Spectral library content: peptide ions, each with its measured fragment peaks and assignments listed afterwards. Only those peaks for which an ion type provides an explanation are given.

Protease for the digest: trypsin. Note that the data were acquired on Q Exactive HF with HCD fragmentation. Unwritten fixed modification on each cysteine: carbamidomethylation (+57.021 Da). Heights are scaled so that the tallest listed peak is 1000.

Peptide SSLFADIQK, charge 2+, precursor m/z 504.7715
120.081 = 588 <imm F>
129.103 = 87 <y(1)-18>
147.076 = 297 <a(2)>
147.113 = 123 <y(1)>
157.061 = 305 <b(2)-18>
175.071 = 466 <b(2)>
258.144 = 120 <y(2)-17>
270.144 = 481 <b(3)-18>
275.172 = 106 <y(2)>
334.139 = 116 <internal FAD>
447.225 = 110 <internal LFAD>
574.317 = 719 <y(5)>
721.389 = 1000 <y(6)>
834.473 = 303 <y(7)>
Assignment confidence: 0.99

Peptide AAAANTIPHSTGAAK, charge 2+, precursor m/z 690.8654
115.087 = 53 <a(2)>
129.102 = 38 <y(1)-18>
143.082 = 187 <b(2)>
147.113 = 48 <y(1)>
214.119 = 311 <b(3)>
257.161 = 57 <a(4)>
285.156 = 55 <b(4)>
447.252 = 37 <y(5)>
482.235 = 57 <b(6)-18>
483.227 = 45 <b(6)-17>
500.245 = 56 <b(6)>
534.284 = 37 <y(6)>
595.315 = 61 <b(7)-18>
596.303 = 34 <b(7)-17>
750.384 = 48 <y(8)-18>
768.400 = 1000 <y(8)>
881.478 = 123 <y(9)>
982.536 = 73 <y(10)>
1096.569 = 147 <y(11)>
Assignment confidence: 0.99

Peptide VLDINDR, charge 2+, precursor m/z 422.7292
158.092 = 28 <y(1)-17>
175.119 = 200 <y(1)>
185.165 = 611 <a(2)>
200.139 = 87 <internal IN-28>
201.123 = 75 <internal LD-28>
213.160 = 153 <b(2)>
228.135 = 31 <internal IN>
229.118 = 40 <internal LD>
328.186 = 46 <b(3)>
387.160 = 41 <y(3)-17>
404.189 = 102 <y(3)>
517.272 = 281 <y(4)>
615.271 = 33 <y(5)-17>
632.300 = 1000 <y(5)>
745.385 = 272 <y(6)>
Assignment confidence: 0.99